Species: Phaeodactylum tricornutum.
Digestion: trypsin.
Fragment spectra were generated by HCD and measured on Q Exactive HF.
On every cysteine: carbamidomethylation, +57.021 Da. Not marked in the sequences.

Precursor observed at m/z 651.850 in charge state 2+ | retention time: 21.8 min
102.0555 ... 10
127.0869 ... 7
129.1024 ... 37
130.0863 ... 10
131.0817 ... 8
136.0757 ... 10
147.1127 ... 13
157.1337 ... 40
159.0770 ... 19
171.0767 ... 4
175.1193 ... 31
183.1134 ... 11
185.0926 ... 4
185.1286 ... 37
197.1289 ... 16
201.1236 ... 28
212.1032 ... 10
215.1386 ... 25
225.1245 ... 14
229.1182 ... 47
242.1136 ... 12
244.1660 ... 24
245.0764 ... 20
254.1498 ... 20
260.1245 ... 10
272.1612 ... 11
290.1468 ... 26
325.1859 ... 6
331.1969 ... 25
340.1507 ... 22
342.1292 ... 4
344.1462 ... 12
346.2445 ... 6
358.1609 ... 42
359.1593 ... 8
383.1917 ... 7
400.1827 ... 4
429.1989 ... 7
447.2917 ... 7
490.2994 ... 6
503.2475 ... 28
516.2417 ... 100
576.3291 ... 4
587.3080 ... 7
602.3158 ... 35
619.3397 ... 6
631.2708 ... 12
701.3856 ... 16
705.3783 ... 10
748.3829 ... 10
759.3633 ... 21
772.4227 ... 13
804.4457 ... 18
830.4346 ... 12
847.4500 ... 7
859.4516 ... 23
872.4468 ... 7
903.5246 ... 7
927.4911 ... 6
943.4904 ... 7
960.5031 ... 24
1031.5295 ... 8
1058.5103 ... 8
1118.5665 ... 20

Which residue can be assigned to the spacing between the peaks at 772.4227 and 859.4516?
The peaks are 87.0289 apart, matching serine (S) with residue mass 87.0320.

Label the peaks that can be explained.
147.11 -> y1 +K, 244.17 -> y2 +P, 331.20 -> y3 +S, 503.25 -> y5 +GD, 772.42 -> y8 +AVV, 859.45 -> y9 +S, 960.50 -> y10 +T, 1031.53 -> y11 +A, 1118.57 -> y12 +S, 185.13 -> b2 +LA, 272.16 -> b3 +S, 602.32 -> b7, 701.39 -> b8 +V, 129.10 -> y1-H2O, 130.09 -> y1-NH3, 429.20 -> y4-NH3, 254.15 -> b3-H2O, 325.19 -> b4-H2O, 157.13 -> a2, 242.11 -> internal SAT-H2O, 260.12 -> internal SAT, 359.16 -> internal VGDS

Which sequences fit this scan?
LASATSAVVGDSPK
How sure: almost certain, 99%
Next best: none

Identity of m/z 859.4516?
What appears at m/z 859.4516 is y9, namely the last 9 residues (SAVVGDSPK), charge 1+.